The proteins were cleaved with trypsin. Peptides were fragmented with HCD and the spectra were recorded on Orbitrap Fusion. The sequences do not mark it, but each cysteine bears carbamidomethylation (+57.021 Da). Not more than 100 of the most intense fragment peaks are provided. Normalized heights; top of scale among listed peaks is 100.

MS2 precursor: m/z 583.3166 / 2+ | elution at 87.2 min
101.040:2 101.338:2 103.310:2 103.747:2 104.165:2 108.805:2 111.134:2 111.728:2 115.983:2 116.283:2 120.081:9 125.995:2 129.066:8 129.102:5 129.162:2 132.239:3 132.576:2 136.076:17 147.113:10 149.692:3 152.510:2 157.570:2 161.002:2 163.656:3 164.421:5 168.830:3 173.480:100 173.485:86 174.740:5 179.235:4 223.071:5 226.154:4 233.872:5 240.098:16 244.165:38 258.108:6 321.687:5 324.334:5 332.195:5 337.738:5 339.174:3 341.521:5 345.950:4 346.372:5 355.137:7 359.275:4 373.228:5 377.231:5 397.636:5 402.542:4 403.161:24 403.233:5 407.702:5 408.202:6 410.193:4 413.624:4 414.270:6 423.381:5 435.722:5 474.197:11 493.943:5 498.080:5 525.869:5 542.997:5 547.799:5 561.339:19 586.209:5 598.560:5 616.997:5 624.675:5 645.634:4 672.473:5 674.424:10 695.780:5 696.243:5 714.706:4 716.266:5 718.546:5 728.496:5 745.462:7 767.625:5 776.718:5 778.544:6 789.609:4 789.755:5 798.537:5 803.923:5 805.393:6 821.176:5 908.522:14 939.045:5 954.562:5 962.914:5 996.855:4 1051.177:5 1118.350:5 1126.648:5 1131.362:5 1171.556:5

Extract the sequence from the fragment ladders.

The precursor sits at m/z 583.3166 with charge 2+, so the neutral mass is 1164.619 Da.

y fragments, read from the C-terminus, starting with one water and one proton (19.018):
y1 147.113: +128.095 = K
y2 244.165: +97.052 = P
y4 414.270: +170.105 = a gap consistent with A + V, or G + L/I
y5 561.339: +147.069 = F
y6 674.424: +113.085 = L/I
y7 745.462: +71.038 = A
y8 908.522: +163.060 = Y
From the last y ion to the intact peptide (MH+): 257.10 = a gap consistent with A + W, or E + Q

These steps get as far as {257.10}YALF{170.105}PK, leaving the gaps open. L is written for L/I.

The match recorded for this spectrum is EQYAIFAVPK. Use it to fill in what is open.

EQ weighs 257.101, for the gap of 257.10.
AV weighs 170.106, for the gap of 170.105.
The peptide's calculated mass is 1164.618 Da.

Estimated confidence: 99%
Peak identities: imm(F) = 120.08; y1-18 = 129.10; imm(Y) = 136.08; y1 = 147.11; y2-18 = 226.15; b2-18 = 240.10; y2 = 244.17; b2 = 258.11; internal AIF = 332.20; b3-18 = 403.16; internal AIFA = 403.23; y4 = 414.27; b4-18 = 474.20; y5 = 561.34; y6 = 674.42; y7 = 745.46; b7-18 = 805.39; y8 = 908.52